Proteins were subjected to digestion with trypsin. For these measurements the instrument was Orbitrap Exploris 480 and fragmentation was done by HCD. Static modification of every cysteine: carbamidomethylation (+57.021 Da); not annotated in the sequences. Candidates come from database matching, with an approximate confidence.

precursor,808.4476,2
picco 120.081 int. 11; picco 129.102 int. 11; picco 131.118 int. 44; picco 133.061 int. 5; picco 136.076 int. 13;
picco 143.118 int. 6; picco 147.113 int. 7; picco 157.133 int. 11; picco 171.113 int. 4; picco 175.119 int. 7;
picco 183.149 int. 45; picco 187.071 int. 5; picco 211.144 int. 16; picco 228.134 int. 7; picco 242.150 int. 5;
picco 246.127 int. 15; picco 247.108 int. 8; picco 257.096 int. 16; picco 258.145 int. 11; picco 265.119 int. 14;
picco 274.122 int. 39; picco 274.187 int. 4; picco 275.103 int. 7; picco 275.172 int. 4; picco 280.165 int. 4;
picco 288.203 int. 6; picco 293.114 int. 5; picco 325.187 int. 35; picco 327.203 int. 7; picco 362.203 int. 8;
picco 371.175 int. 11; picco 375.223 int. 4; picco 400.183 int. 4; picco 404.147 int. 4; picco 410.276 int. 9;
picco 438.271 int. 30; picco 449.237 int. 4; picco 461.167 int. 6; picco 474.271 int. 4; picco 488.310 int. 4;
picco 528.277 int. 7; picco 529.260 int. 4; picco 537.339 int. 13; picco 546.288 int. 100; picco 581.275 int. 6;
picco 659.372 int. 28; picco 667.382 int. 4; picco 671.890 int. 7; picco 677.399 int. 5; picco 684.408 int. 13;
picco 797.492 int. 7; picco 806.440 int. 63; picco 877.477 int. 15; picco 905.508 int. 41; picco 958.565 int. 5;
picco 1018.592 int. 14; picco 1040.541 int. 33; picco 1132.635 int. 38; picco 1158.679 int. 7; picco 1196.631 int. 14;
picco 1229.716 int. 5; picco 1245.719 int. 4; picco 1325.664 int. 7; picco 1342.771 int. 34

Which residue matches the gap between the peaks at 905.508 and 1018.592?
The gap comes to 113.084. The residue that fits is leucine or isoleucine (L/I), residue mass 113.084.

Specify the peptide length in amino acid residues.
Residues: 14.

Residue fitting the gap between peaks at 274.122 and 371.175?
A residue mass of 97.053, that of proline (P), matches the observed gap of 97.053.

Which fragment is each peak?
147.113 y1+ | 275.172 y2+ | 362.203 y3+ | 449.237 y4+ | 546.288 y5+ | 659.372 y6+ | 806.440 y7+ | 905.508 y8+ | 1018.592 y9+ | 1132.635 y10+ | 1245.719 y11+ | 1342.771 y12+ | 671.890 y12++ | 274.122 b2+ | 371.175 b3+ | 129.102 y1-H2O+ | 258.145 y2-NH3+ | 528.277 y5-H2O+ | 529.260 y5-NH3+ | 581.275 b5-NH3+ | 246.127 a2+ | 183.149 int. PI-CO | 211.144 int. PI | 228.134 int. IN | 325.187 int. PIN | 327.203 int. NLV | 400.183 int. PSSQ | 438.271 int. PINL | 474.271 int. NLVF | 537.339 int. PINLV | 684.408 int. PINLVF | 120.081 imm(F)

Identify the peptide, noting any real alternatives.
LCPINLVFLPSSQK 99%
Probably co-isolated: EYEGVYAEIFELR [z=2] - 175.119 y1+ | 288.203 y2+ | 293.114 b2+ | 677.399 y5+ | 877.477 y7+ | 1040.541 y8+ | 1196.631 y10+